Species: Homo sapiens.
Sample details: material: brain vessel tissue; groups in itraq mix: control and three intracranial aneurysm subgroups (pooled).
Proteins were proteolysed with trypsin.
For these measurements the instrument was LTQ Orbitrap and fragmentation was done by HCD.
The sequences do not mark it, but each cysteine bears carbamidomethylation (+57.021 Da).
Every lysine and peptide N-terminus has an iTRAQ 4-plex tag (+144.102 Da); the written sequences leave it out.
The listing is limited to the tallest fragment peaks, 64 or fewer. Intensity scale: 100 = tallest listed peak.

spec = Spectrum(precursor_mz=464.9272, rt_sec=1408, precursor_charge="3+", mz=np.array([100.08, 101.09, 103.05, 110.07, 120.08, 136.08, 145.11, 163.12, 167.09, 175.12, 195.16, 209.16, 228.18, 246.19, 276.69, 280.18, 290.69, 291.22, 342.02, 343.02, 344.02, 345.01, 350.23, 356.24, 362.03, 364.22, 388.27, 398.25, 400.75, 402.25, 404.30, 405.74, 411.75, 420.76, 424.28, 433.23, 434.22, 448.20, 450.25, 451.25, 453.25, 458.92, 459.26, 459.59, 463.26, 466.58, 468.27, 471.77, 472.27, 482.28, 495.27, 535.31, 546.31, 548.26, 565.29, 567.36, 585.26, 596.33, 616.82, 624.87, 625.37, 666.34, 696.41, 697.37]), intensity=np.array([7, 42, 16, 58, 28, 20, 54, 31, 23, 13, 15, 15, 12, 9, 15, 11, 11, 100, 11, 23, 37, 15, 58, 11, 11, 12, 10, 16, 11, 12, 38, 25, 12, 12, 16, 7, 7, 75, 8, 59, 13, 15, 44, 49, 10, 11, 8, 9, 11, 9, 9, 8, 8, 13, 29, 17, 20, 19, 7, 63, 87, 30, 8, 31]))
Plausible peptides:
1) KYFTNCK - almost certain
Mods: only the fixed ones
Error: +0.1 ppm
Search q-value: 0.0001
Taxon: Homo sapiens
Measured neutral mass: 1391.760 Da
Peak annotations: 291.22 [y1]; 451.25 [y2]; 145.11 [whole tag]; 459.59 [precursor-NH3(3+)+i]; 459.26 [precursor-NH3(3+)]; 666.34 [y4]; 565.29 [y3]; 120.08 [F immonium]; 405.74 [b4-H2O(2+)]; 136.08 [Y immonium]; 458.92 [precursor-H2O(3+)]; 209.16 [b1(2+)]; 548.26 [y3-NH3]; 364.22 [b3(2+)]; 290.69 [b2(2+)]; 472.27 [b5(2+)+i]; 471.77 [b5(2+)]; 433.23 [y2-H2O]; 434.22 [y2-NH3]